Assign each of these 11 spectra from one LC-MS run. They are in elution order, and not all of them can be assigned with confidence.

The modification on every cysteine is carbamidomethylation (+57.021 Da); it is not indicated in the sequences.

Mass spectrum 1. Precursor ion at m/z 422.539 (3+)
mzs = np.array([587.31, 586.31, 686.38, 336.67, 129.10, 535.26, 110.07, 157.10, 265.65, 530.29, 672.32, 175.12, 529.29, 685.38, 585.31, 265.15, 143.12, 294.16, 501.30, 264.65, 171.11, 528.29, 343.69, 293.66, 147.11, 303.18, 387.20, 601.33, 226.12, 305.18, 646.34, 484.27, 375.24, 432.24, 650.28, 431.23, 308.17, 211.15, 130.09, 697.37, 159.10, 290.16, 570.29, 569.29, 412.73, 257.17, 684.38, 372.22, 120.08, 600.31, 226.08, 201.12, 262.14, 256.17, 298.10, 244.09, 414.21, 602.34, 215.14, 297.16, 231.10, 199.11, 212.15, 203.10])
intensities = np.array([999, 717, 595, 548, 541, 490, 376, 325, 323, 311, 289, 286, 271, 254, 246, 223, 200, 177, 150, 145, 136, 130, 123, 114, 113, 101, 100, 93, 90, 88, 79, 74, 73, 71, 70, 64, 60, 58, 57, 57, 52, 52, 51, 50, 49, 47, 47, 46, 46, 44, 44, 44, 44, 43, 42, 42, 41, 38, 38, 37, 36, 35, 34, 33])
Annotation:
y1+ +K	147.11
y2+ +D	262.14
y4+ +LC	535.26
y5+ +D	650.28
b5+	529.29
b5++	265.15
y1-H2O+	129.10
y1-NH3+	130.09
b8-NH3++	414.21
a5+	501.30
Sequence: LKTEGSDLCDK
Match probability: 0.90
Modifications: only the fixed ones
Taxon: Bos taurus

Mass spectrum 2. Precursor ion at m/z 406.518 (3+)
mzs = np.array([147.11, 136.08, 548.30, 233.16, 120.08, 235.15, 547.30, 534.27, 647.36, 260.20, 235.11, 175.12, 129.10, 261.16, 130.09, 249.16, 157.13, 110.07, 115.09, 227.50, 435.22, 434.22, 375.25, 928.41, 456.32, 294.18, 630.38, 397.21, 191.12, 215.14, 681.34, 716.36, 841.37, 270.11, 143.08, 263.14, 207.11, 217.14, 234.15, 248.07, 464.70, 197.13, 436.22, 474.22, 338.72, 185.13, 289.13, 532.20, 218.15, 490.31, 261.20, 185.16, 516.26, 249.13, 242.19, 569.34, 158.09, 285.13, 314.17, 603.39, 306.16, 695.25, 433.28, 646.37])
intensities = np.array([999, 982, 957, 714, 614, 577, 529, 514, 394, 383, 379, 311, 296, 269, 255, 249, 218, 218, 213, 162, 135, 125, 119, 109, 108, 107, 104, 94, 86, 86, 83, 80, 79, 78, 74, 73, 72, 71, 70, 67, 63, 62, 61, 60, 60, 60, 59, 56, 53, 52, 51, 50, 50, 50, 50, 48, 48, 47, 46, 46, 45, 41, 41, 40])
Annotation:
y1+ +K	147.11
y2+ +S	234.15
y3+ +Y	397.21
y4+ +H	534.27
y5+ +F	681.34
y6+ +C	841.37
y7+ +S	928.41
y7++	464.70
b2+ +AA	143.08
y1-H2O+	129.10
y1-NH3+	130.09
y4-H2O+	516.26
a2+	115.09
internal SCFH	532.20
imm H	110.07
imm F	120.08
imm Y	136.08
Sequence: AAFSCFHYSK
Match probability: 0.99
Modifications: only the fixed ones
Taxon: Bos taurus

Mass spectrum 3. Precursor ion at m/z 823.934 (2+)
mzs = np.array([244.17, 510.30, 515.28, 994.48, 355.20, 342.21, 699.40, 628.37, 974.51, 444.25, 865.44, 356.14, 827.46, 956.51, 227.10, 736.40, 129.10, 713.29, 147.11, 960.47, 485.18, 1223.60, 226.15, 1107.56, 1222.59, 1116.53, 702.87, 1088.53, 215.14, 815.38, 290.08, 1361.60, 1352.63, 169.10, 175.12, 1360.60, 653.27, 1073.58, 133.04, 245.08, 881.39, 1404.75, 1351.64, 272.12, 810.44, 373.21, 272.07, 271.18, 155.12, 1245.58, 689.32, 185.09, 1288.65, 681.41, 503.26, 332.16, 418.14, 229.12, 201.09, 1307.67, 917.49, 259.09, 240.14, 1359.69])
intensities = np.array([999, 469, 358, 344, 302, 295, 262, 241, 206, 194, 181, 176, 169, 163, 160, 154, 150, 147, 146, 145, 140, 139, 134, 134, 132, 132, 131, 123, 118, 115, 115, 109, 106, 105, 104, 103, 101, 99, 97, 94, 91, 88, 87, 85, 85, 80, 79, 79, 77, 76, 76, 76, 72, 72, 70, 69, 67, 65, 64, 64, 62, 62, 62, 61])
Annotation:
y1+ +K	147.11
y8+	917.49
y9+ +G	974.51
y10+ +V	1073.58
y13+ +PSF	1404.75
y13++	702.87
y1-H2O+	129.10
y9-H2O+	956.51
a2+	215.14
Sequence: ELPSFVGKVDEEGLK
Match probability: 0.90
Modifications: none
Taxon: Bos taurus
Probably co-isolated: KAAAPAPEEELDECEQALAAEPK (3+), giving y2+ 244.17, b3+ 271.18, b4+ 342.21, y3+ 373.21, y4+ 444.25, b6+ 510.30, y5+ 515.28, y6+ 628.37, y7+ 699.40, b8+ 736.40, y8+ 827.46, b9+ 865.44, b10+ 994.48, y10+ 1116.53, b12+ 1222.59, y11+ 1245.58, b13+ 1351.64, y12+ 1360.60

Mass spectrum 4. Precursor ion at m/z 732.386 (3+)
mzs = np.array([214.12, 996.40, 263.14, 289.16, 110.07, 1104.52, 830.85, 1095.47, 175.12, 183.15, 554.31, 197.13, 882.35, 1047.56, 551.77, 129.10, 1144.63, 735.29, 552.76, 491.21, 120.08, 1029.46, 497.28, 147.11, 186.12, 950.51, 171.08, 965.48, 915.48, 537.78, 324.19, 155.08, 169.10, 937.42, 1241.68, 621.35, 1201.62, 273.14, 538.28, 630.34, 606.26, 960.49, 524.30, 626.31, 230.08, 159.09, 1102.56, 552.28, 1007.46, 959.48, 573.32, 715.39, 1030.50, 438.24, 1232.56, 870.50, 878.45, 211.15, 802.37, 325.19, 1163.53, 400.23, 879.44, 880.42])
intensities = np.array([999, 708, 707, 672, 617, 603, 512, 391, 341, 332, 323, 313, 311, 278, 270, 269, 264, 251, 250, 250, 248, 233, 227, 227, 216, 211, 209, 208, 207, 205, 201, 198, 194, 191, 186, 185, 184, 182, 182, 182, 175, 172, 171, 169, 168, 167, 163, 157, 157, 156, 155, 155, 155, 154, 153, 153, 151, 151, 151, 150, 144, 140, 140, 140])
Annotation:
y1+ +R	175.12
y8+	950.51
y9+ +P	1047.56
y9++	524.30
y10+ +P	1144.63
y11+ +P	1241.68
y11++	621.35
y18-H2O++	960.49
imm H	110.07
imm F	120.08
Sequence: SGLNFSGPPPPPPPPPHFLSR
Match probability: 0.90
Modifications: none

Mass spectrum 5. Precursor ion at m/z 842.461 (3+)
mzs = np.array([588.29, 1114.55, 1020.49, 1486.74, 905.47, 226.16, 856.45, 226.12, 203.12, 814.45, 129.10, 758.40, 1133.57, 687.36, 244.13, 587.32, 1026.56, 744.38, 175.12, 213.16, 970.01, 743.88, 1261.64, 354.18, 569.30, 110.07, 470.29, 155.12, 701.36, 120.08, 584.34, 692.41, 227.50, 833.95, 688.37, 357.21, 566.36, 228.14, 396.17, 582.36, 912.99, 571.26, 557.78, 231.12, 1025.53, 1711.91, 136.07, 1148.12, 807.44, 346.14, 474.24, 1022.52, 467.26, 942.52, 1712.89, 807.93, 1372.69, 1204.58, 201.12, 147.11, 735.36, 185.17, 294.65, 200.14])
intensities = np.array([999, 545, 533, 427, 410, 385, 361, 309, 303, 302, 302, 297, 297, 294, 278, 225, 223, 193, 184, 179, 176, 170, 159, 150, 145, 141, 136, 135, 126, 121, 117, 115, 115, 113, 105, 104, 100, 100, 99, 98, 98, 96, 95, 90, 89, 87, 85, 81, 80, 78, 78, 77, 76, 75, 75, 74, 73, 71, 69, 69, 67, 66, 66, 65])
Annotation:
y1+ +R	175.12
y5+	588.29
y5++	294.65
y6+ +V	687.36
y7+ +A	758.40
y8+ +F	905.47
y9+ +D	1020.49
y10+ +I	1133.57
y11+ +Q	1261.64
y13+ +PQ	1486.74
y13++	743.88
y14++ +K	807.93
y15+ +P	1711.91
y15++	856.45
y16++ +L	912.99
y17++ +N	970.01
y18++ +L	1026.56
y20++ +DK	1148.12
b2+ +VM	231.12
b3+ +D	346.14
b4+ +K	474.24
b5+ +L	587.32
b6+ +N	701.36
b7+ +L	814.45
y5-NH3+	571.26
y13-NH3++	735.36
b5-H2O+	569.30
b12-NH3++	688.37
a2+	203.12
internal LN-CO	200.14
internal PQ	226.12
internal PK	226.16
internal LN	228.14
internal DK	244.13
internal PQQ	354.18
internal DKL	357.21
internal PQQI	467.26
internal PKPQQI	692.41
imm F	120.08
y13++ 13C	744.38
Sequence: VMDKLNLPKPQQIDFAVPANMR
Match probability: 0.90
Modifications: none
Taxon: Bos taurus

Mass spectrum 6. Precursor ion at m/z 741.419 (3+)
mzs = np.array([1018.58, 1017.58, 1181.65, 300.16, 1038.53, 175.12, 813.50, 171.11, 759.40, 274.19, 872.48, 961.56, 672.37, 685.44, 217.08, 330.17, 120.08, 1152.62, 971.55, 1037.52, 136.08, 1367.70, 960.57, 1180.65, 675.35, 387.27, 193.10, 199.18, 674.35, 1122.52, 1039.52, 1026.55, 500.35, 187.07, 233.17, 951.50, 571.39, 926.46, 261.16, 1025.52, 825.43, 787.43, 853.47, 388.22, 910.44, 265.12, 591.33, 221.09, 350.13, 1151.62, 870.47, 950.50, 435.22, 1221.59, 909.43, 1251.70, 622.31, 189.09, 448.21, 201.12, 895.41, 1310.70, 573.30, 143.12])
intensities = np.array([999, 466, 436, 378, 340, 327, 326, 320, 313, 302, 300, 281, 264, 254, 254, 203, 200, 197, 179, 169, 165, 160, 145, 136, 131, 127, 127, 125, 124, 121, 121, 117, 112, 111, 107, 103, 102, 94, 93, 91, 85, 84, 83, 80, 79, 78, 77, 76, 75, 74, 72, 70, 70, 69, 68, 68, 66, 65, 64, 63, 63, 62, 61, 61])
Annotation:
y1+ +R	175.12
y6+	672.37
y7+ +S	759.40
y8+ +L	872.48
y9+ +V	971.55
b8+	853.47
b11+ +LEG	1152.62
b12+ +V	1251.70
a2+	199.18
Sequence: LLSKPQDALEGVVLSPSLEAR
Match probability: 0.90
Modifications: none
Probably co-isolated: LGEYGFQNALIVR (2+), giving b2+ 171.11, y2+ 274.19, b3+ 300.16, y3+ 387.27, y4+ 500.35, y5+ 571.39, y6+ 685.44, y9+ 1017.58, y10+ 1180.65

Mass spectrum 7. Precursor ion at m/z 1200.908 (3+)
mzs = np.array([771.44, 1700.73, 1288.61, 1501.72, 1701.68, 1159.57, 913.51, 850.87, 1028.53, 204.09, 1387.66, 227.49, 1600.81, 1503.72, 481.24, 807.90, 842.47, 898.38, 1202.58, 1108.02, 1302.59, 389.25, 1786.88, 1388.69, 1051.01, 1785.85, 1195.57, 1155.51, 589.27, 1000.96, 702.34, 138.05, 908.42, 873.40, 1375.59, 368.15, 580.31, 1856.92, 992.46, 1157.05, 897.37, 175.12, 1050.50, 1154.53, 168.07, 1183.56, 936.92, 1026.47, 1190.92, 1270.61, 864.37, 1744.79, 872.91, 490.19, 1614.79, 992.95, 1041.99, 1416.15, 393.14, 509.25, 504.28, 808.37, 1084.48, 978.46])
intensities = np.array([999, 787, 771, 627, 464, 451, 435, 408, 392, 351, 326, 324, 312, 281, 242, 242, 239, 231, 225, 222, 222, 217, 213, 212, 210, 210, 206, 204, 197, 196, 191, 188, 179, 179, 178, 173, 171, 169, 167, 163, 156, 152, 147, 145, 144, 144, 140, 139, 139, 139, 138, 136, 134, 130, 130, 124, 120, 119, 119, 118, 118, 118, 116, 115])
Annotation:
y1+ +R	175.12
y3+ +LT	389.25
y4+ +D	504.28
y7+ +PAV	771.44
y8+ +A	842.47
y9+ +A	913.51
y10+ +D	1028.53
y11+ +M	1159.57
y12+ +E	1288.61
y13+ +V	1387.66
y14+ +N	1501.72
y15+ +V	1600.81
y17+ +GQ	1785.85
y18+ +A	1856.92
b4+	509.25
b7+ +EEM	898.38
b8+ +K	1026.47
b9+ +E	1155.51
b10+ +F	1302.59
b14+	1744.79
b14++	872.91
b15++ +A	908.42
b16++ +G	936.92
b17++ +Q	1000.96
b18++ +V	1050.50
b20++ +NV	1157.05
y12-H2O+	1270.61
b14-NH3++	864.37
b17-NH3++	992.46
b18-NH3++	1041.99
b14++ 13C	873.40
b18++ 13C	1051.01
Sequence: KNHEEEMKEFSNQLAGQVNVEMDAAPAVDLTR
Match probability: 0.99
Modifications: none
Taxon: Bos taurus

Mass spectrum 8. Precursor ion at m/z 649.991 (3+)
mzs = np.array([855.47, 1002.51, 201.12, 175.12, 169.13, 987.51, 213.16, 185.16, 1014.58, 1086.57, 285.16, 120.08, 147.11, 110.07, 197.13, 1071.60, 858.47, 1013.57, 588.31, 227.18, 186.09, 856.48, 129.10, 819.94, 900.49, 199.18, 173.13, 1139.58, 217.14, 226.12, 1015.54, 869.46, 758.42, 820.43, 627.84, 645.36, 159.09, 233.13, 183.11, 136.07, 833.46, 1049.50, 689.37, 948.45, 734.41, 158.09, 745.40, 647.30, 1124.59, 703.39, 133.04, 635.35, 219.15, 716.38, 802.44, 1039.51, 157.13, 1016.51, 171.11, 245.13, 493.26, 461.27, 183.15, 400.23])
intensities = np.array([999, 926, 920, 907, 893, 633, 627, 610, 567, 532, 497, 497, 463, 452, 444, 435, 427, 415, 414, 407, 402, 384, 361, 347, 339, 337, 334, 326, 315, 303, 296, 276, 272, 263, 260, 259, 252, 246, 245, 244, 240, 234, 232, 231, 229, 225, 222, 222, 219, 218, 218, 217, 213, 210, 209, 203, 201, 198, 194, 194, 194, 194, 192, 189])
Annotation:
y1+ +R	175.12
y4+ +PGA	400.23
y6+ +TS	588.31
y8+ +GL	758.42
y9+ +P	855.47
b7+	689.37
b8+ +I	802.44
y1-NH3+	158.09
a2+	219.15
imm F	120.08
imm C(cam)	133.04
Sequence: FVLSGANIMCPGLTSPGAR
Match probability: 0.90
Modifications: only the fixed ones
Taxon: Bos taurus

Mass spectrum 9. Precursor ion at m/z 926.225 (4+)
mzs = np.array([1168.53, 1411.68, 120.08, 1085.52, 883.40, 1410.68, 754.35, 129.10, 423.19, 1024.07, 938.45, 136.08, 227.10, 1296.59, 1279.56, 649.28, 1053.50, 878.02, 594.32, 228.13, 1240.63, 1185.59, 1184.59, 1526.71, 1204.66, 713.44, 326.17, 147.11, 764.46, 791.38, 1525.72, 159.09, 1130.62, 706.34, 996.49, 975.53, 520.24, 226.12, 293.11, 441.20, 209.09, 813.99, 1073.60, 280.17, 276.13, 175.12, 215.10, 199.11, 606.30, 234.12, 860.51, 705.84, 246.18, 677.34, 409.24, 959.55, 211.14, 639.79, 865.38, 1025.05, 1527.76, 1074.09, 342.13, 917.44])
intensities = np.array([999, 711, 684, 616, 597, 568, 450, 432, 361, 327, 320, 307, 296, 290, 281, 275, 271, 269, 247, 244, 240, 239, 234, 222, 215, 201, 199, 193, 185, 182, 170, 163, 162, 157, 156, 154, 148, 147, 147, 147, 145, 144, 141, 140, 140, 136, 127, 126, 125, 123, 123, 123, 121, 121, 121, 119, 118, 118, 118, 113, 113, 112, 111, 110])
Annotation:
y1+ +K	147.11
y2+ +V	246.18
y3+ +Y	409.24
y6+ +GGA	594.32
y7+ +C	754.35
y8+ +E	883.40
y9+ +I	996.49
y10+ +G	1053.50
b2+ +LN	228.13
b6+	713.44
b7+ +F	860.51
b8+ +D	975.53
b10+ +TK	1204.66
b13++ +PLI	764.46
b14++ +V	813.99
b15++ +Q	878.02
b16++ +Y	959.55
b17++ +E	1024.07
b18++ +V	1073.60
b19++ +N	1130.62
y1-H2O+	129.10
y8-H2O+	865.38
y12-NH3++	639.79
y22-H2O++	1240.63
internal VQYE	520.24
imm F	120.08
imm Y	136.08
Sequence: LNKPFIFDTKPLIVQYEVNFQNGIECGGAYVK
Match probability: 0.99
Modifications: only the fixed ones
Taxon: Bos taurus
Probably co-isolated: EPVDPEVFFNATGCLR (2+), giving y1+ 175.12, b2+ 227.10, b3+ 326.17, b4+ 441.20, y5+ 606.30, y6+ 677.34, y7+ 791.38, y8+ 938.45, y9+ 1085.52, y10+ 1184.59, y12+ 1410.68

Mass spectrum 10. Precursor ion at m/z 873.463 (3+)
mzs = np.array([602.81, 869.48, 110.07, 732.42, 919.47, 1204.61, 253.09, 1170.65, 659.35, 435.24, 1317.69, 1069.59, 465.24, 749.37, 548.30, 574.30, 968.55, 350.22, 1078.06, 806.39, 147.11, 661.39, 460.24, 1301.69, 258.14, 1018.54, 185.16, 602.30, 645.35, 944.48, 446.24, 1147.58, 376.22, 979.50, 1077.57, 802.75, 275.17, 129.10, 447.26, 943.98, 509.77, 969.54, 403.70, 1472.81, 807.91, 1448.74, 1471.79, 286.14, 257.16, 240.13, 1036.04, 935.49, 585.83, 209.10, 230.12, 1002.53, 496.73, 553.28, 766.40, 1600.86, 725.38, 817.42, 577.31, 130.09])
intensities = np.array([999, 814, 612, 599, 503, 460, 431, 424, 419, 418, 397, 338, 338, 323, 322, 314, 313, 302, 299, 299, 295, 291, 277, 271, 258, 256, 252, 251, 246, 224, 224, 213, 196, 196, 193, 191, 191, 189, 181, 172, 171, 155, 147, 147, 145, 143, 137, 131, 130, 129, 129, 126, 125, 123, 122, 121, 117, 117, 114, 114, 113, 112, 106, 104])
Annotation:
y1+ +K	147.11
y2+ +Q	275.17
y3+ +T	376.22
y4+ +A	447.26
y5+ +T	548.30
y6+ +I	661.39
y7+ +A	732.42
y8+ +H	869.48
y8++	435.24
y9+ +V	968.55
y10+ +T	1069.59
y11+ +T	1170.65
y11++	585.83
y12+ +M	1301.69
y14+ +GL	1471.79
y20++	1077.57
y22+++ +HD	802.75
b3+ +VIH	350.22
b4+ +D	465.24
b5+ +H	602.30
b6+ +F	749.37
b7+ +G	806.39
b7++	403.70
b8+ +I	919.47
b8++	460.24
b9+ +V	1018.54
b9++	509.77
b10+ +E	1147.58
b10++	574.30
b11+ +G	1204.61
b11++	602.81
b12+ +L	1317.69
b12++	659.35
b13+ +M	1448.74
b17++	943.98
b18++ +A	979.50
b19++ +I	1036.04
y1-H2O+	129.10
y1-NH3+	130.09
y2-NH3+	258.14
y11-NH3++	577.31
b14-H2O++	766.40
a2+	185.16
internal HA	209.10
internal TQ	230.12
internal HD	253.09
internal VEG	286.14
imm H	110.07
b17++ 13C	944.48
Sequence: VIHDHFGIVEGLMTTVHAITATQK
Match probability: 0.99
Modifications: none
Taxon: Bos taurus

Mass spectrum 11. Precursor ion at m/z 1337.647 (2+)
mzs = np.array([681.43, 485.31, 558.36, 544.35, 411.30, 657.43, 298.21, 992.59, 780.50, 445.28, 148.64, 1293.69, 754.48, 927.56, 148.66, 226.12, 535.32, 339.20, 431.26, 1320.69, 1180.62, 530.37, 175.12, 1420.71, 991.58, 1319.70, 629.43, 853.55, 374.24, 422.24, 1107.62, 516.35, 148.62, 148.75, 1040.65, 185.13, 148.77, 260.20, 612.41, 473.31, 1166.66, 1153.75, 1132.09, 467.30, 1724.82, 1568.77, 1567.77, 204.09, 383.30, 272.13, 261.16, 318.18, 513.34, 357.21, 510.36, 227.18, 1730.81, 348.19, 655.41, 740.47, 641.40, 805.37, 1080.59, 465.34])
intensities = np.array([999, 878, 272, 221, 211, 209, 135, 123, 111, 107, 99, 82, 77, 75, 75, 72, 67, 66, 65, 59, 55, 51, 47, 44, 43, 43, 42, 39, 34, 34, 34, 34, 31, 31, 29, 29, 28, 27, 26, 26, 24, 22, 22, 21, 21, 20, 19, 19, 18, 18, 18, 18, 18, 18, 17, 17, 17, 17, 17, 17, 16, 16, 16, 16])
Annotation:
y12+	1420.71
y13+ +F	1567.77
y14+ +Y	1730.81
b3+ +DVG	272.13
y13+ 13C	1568.77
Sequence: DVGILAM[+15.9949]EVYFPAQYVDQTELEK
Match probability: 0.60

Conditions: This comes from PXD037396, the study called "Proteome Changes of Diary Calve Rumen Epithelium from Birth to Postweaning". The analysed material came from Bos taurus. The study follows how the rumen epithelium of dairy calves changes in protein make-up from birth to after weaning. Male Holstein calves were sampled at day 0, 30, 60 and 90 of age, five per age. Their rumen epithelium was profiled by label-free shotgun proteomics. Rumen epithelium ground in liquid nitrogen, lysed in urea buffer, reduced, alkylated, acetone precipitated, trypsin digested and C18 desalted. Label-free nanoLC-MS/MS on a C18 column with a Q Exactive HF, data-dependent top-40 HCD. Sample conditions: strain: Holstein; material: rumen epithelium. Protease for the digest: trypsin. Instrument and fragmentation method: Q Exactive HF, HCD.